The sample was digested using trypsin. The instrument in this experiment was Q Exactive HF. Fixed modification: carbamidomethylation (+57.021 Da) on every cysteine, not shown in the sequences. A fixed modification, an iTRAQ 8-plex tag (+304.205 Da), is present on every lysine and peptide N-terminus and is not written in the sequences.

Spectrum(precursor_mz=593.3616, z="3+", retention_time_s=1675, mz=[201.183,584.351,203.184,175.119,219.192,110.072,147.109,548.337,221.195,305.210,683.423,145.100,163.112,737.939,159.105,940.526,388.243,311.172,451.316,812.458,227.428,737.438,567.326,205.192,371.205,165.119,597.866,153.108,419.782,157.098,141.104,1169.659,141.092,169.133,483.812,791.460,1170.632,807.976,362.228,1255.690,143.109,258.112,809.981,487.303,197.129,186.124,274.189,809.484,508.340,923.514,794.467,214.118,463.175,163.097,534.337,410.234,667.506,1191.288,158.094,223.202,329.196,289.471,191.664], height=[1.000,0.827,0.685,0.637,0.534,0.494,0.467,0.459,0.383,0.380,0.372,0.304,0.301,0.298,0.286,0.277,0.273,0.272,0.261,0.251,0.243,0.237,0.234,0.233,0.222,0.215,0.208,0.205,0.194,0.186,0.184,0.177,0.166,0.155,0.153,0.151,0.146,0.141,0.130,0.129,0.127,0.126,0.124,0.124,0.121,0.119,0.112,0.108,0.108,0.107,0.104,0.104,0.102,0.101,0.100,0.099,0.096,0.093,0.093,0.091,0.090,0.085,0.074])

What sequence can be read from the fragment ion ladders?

For the precursor at m/z 593.3616 in charge state 3+, the neutral mass is 1777.063 Da.

y ions read from the C-terminal end; the starting point is water plus a proton (19.018):
y1 175.119: +156.101 = R
y2 274.189: +99.070 = V
y4 487.303: +213.114 = tentatively G + R, or N + V, order unknown
y5 584.351: +97.048 = P
y6 683.423: +99.072 = V
y7 812.458: +129.035 = E
y8 940.526: +128.068 = Q
Spacing between the final y ion and MH+: 837.54 = tentatively K(+304.21) + T, after taking off the terminal +304.21, order unknown

So far the sequence reads [gap 837.54]QEVP[gap 213.114]VR, with masses in place of the unread parts.

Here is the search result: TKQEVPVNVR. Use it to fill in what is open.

- (itraq8)-TK(itraq8): calculated 837.553, observed 837.54
- VN: calculated 213.111, observed 213.114
The whole peptide comes to 1777.067 Da, against 1777.063 measured.

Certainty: firm, 99%
Marked peaks:
mz,ion
158.094,y1-NH3
175.119,y1
274.189,y2
311.172,int(PVN)
371.205,y3-NH3
419.782,b2 2+
483.812,b3 2+
487.303,y4
548.337,b4 2+
567.326,y5-NH3
584.351,y5
597.866,b5 2+
683.423,y6
794.467,y7-H2O
812.458,y7
940.526,y8